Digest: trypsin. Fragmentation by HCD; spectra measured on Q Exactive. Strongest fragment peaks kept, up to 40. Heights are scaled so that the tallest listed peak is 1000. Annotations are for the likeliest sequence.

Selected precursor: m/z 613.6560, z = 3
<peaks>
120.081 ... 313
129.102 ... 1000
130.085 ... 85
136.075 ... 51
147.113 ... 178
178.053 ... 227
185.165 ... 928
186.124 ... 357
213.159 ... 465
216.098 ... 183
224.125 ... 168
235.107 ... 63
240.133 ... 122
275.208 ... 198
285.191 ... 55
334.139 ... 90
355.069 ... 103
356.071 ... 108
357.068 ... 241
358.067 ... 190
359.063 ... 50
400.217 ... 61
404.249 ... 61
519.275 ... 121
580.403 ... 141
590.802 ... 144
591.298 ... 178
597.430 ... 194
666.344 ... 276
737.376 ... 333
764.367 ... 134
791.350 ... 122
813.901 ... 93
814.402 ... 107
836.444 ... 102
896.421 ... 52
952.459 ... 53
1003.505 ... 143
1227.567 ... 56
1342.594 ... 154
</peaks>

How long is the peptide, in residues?
Peptide length = 16 residues.

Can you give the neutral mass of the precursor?
1837.946 Da; that is (m/z − 1.00728) times 3.

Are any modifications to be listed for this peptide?
Yes. To report: deamidation on N6.

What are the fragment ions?
120.081: immonium F | 129.102: y1-H2O | 130.085: y1-NH3 | 147.113: y1 | 185.165: a2 | 186.124: int(GK) | 213.159: b2 | 275.208: y2 | 285.191: int(VGK) | 334.139: int(AFD) | 400.217: int(VGKN[Deamidated]) | 404.249: y3 | 519.275: y4 | 666.344: y5 | 737.376: y6 | 764.367: y13++ | 813.901: y14++ | 814.402: y14++ isotope | 836.444: y7 | 1003.505: b9 | 1342.594: y11

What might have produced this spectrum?
VLVGKN[Deamidated]FEDVAFDEKK
Confidence: 85%

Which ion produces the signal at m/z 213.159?
The ion observed at m/z 213.159 is b2. It represents the first 2 residues (VL), charge 1+.

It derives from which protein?
Protein disulfide-isomerase (P4HB, P07237), residues 371 to 386.